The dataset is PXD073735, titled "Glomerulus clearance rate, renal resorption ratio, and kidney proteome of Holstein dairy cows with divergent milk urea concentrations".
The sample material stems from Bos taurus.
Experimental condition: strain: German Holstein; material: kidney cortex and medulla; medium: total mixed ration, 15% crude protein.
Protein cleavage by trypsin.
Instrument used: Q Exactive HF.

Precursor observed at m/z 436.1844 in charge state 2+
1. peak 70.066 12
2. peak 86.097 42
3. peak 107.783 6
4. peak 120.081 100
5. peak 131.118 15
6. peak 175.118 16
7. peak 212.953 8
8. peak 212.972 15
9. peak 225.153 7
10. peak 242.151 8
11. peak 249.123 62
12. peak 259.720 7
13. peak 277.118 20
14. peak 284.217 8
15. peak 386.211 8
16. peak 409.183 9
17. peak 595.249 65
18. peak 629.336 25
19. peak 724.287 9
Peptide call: FEGEAM[+31.9898]R
Estimated probability: 90%
Chemical formula: C35H54N10O14S
Precursor mass error: +0.1 ppm
Protein's organism: Bos taurus
Matched peaks: 120.081: imm(F); 595.249: y5; 249.123: a2; 277.118: b2; 175.118: y1; 724.287: y6; 409.183: y3